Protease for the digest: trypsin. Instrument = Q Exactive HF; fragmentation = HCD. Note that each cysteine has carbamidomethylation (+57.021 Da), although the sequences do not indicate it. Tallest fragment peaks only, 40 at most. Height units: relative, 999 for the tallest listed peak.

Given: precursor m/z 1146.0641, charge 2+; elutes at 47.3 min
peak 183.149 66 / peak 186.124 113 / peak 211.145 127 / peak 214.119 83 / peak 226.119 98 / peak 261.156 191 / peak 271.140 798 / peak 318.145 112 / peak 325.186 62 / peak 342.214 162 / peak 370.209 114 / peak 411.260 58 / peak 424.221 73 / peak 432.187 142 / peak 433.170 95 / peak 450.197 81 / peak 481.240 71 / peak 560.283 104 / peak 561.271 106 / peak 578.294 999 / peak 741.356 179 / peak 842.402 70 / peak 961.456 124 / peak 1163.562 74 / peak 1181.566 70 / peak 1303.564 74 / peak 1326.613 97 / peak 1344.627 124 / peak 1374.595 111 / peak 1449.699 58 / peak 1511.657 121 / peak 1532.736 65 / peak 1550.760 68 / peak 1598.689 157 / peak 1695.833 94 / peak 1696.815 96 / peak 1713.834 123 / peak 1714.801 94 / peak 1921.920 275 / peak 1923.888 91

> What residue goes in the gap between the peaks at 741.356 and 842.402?
Taking the difference yields 101.046, in agreement with threonine (T), residue mass 101.048.

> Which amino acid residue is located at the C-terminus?
Lysine (K)

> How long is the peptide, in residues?
Residue count: 21.

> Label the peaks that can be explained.
261.156 -> y2 +NK, 424.221 -> y3 +Y, 481.240 -> y4 +G, 578.294 -> y5 +P, 741.356 -> y6 +Y, 842.402 -> y7 +T, 1303.564 -> y11, 1374.595 -> y12 +A, 1511.657 -> y13 +H, 1598.689 -> y14 +S, 1921.920 -> y17 +PLL, 961.456 -> y17++, 271.140 -> b3 +GVN, 370.209 -> b4 +V, 1449.699 -> b14, 1550.760 -> b15 +T, 1713.834 -> b16 +Y, 561.271 -> y5-NH3, 1532.736 -> b15-H2O, 1696.815 -> b16-NH3, 342.214 -> a4, 183.149 -> int(PL-CO), 186.124 -> int(VN-CO), 211.145 -> int(PL), 214.119 -> int(VN), 318.145 -> int(YPG), 411.260 -> int(PLLS), 432.187 -> int(PGYN)

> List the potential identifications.
GVNVPLLSHAECTATYPGYNK [0.99]

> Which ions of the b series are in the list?
b3, b4, b14, b15 and b16.

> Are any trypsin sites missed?
No.